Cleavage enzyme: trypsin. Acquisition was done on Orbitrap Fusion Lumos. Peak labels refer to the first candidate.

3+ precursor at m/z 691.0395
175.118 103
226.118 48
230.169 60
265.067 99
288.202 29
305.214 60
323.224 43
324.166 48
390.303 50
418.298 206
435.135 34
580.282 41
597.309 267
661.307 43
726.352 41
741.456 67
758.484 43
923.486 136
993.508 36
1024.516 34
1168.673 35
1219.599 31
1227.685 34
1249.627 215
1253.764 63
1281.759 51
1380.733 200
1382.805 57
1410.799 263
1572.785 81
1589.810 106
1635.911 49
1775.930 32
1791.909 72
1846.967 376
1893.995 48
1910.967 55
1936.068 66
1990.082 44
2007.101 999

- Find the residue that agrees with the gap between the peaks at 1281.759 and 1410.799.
  Gap: 129.040 | Match: glutamate (E) | Residue mass: 129.043

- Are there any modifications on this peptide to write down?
  Modified: yes (a TMTpro tag on the N-terminus and oxidation on M15).

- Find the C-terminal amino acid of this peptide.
  R = arginine.

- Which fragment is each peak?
  y1 = 175.12, internal PGA = 226.12, whole tag = 305.21, a1 = 390.30, b1 = 418.30, y10(2+) = 580.28, y5-CH4SO = 597.31, y5 = 661.31, y6-CH4SO = 726.35, b4-NH3 = 741.46, b4 = 758.48, y9-CH4SO = 1024.52, b9 = 1168.67, y12-CH4SO = 1249.63, a10 = 1253.76, b10 = 1281.76, a11 = 1382.81, b11 = 1410.80, y15-CH4SO = 1589.81, b13 = 1635.91

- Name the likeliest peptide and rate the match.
  [+304.2071]-LPSRPGAQGIEPQNM[+15.9949]R (99%)

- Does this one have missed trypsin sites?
  Zero.